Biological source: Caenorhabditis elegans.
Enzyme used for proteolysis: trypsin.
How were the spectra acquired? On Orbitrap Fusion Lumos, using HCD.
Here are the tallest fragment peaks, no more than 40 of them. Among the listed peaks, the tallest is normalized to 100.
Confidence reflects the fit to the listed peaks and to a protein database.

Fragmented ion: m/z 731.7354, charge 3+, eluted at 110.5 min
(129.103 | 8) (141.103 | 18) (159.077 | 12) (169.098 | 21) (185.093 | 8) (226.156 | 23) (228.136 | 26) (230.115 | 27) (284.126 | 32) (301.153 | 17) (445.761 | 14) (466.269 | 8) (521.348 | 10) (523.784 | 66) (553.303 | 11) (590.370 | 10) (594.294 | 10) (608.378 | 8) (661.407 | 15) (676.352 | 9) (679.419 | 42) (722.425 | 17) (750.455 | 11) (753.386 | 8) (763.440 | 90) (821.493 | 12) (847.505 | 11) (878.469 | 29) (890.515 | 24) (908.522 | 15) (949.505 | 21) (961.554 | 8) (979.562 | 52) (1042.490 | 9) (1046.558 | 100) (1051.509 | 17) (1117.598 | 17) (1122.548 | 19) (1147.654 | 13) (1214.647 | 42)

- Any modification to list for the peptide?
  No reportable modification.

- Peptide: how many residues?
  23 residues long.

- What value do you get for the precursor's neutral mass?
  By the relation M = (m/z − 1.00728) × 3, M is 2192.184 Da.

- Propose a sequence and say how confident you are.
  SAAAPKPVVSAPAPADPLSTAFK (99%)

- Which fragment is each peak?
  y_1-H2O 129.103 | int(AP-CO) 141.103 | b_2 159.077 | int(AP) 169.098 | int(PK) 226.156 | b_3 230.115 | int(PAD) 284.126 | b_4 301.153 | b_10-H2O^2 445.761 | y_4 466.269 | int(PKPVV) 521.348 | y_10^2 523.784 | y_5 553.303 | int(PKPVVS) 608.378 | b_8 722.425 | y_7 763.440 | b_9 821.493 | y_8 878.469 | b_10-H2O 890.515 | b_10 908.522 | y_9 949.505 | b_11-H2O 961.554 | b_11 979.562 | y_10 1046.558 | y_11 1117.598 | b_13 1147.654 | y_12 1214.647

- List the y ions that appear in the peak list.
  y4, y5, y7, y8, y9, y10, y11 and y12.

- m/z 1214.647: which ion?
  That peak, m/z 1214.647, is y_12: the last 12 residues (PAPADPLSTAFK), charge 1+.

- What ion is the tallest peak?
  The peak at m/z 1046.558 belongs to y_10, i.e. the last 10 residues (PADPLSTAFK), charge 1+.